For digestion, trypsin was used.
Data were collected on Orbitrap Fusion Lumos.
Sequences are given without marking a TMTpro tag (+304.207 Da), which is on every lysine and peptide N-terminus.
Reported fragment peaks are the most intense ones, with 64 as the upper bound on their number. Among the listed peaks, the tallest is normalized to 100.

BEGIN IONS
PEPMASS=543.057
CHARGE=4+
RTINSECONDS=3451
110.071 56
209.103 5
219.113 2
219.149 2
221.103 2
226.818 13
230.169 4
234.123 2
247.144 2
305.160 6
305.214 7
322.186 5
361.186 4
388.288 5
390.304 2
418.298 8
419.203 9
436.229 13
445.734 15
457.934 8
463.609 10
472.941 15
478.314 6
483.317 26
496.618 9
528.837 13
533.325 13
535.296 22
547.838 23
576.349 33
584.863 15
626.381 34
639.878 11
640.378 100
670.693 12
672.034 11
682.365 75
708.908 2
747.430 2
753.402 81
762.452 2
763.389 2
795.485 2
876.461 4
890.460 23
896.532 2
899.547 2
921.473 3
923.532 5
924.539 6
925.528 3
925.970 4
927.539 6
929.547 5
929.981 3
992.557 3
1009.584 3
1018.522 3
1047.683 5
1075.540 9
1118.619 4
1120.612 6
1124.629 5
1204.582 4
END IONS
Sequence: IDKEGQHAFVNFR - 0.99
Monoisotopic mass: 2168.1988 Da
Measured neutral mass: 2168.199 Da
Residues whose order the peaks leave open: F12-R13
Peak identities:
b6++	640.378
y6	753.402
y5	682.365
H immonium	110.071
b5++	576.349
b3++	483.317
y7	890.460
b4++	547.838
y4	535.296
y7++	445.734
b7+++	472.941
b2	533.325
y3	436.229
b8+++	496.618
y3-NH3	419.203
y9	1075.540
b1	418.298
cleaved tag	305.214
y2-NH3	305.160
HA internal	209.103
y2	322.186
y10	1204.582
FVN internal	361.186
y12++	876.461
y8	1018.522
a1	390.304
FV-CO internal	219.149
KEGQ internal	747.430
FV internal	247.144
b7++	708.908
AF internal	219.113